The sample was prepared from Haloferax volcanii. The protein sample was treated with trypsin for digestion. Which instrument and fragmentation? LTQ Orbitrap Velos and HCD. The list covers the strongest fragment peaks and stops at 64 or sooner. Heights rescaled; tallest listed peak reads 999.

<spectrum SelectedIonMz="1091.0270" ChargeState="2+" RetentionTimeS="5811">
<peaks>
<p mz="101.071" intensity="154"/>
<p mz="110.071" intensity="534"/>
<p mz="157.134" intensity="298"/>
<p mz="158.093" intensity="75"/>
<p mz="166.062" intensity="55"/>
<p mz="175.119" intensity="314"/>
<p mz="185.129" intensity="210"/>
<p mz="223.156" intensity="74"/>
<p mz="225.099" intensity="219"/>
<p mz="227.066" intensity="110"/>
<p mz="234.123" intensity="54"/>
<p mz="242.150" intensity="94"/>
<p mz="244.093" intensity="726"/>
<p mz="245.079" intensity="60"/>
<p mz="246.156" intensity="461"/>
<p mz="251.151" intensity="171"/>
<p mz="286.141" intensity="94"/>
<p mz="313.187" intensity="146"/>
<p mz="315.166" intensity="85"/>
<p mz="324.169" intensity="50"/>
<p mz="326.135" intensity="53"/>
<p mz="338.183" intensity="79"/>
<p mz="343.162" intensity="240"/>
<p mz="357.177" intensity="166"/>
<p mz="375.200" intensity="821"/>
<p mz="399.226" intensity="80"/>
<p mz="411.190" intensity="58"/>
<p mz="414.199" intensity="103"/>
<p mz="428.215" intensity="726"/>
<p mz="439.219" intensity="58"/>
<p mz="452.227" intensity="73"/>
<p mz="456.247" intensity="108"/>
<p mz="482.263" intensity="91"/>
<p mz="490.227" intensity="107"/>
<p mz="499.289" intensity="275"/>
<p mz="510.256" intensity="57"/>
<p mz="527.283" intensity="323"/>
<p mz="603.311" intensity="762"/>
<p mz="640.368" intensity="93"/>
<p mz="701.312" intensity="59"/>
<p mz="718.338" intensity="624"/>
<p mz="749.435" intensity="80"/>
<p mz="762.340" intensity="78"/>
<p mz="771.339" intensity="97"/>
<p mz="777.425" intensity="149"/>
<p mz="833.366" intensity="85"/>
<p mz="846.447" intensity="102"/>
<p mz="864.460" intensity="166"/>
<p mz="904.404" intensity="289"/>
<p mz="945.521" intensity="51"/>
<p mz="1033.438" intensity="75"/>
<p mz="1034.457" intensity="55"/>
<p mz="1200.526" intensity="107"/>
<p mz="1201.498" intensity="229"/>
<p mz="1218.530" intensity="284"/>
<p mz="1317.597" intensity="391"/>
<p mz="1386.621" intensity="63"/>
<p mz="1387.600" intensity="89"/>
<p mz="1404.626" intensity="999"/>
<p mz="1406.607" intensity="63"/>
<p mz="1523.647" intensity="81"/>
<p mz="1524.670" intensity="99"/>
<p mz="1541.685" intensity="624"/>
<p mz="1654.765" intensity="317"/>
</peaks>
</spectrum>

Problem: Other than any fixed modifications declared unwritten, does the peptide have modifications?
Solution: Nope.

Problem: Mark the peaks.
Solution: 175.119 -> y1 +R; 246.156 -> y2 +A; 375.200 -> y3 +E; 490.227 -> y4 +D; 603.311 -> y5 +L; 718.338 -> y6 +D; 833.366 -> y7 +D; 904.404 -> y8 +A; 1033.438 -> y9 +E; 1218.530 -> y11 +QG; 1317.597 -> y12 +V; 1404.626 -> y13 +S; 1541.685 -> y14 +H; 771.339 -> y14++; 1654.765 -> y15 +L; 185.129 -> b2 +AL; 313.187 -> b3 +Q; 428.215 -> b4 +D; 527.283 -> b5 +V; 640.368 -> b6 +L; 777.425 -> b7 +H; 864.460 -> b8 +S; 158.093 -> y1-NH3; 701.312 -> y6-NH3; 1201.498 -> y11-NH3; 1386.621 -> y13-H2O; 1387.600 -> y13-NH3; 1524.670 -> y14-NH3; 762.340 -> y14-H2O++; 411.190 -> b4-NH3; 510.256 -> b5-NH3; 846.447 -> b8-H2O; 945.521 -> b9-H2O; 157.134 -> a2; 499.289 -> a5; 749.435 -> a7; 223.156 -> int(LH-CO); 225.099 -> int(HS); 227.066 -> int(DE-H2O); 242.150 -> int(LQ); 244.093 -> int(QD); 245.079 -> int(DE); 251.151 -> int(LH); 315.166 -> int(SVQ); 324.169 -> int(HSV); 338.183 -> int(LHS); 343.162 -> int(QDV); 357.177 -> int(LQD); 414.199 -> int(VQGE); 452.227 -> int(HSVQ); 456.247 -> int(LQDV); 101.071 -> imm. Q; 110.071 -> imm. H

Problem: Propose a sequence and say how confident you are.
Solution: {"ALQDVLHSVQGEADDLDEAR": "99%"}

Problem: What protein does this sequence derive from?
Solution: Translation initiation factor eIF-2B (FQA18_04565, A0A6C0UW22), residues 66 to 85 (not unique: other genes encoding it, 1).

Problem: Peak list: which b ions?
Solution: b2, b3, b4, b5, b6, b7 and b8.

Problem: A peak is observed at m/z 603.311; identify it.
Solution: Identity of m/z 603.311: y5 - the last 5 residues (LDEAR), charge 1+.

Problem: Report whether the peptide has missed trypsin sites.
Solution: Missed cleavages: none.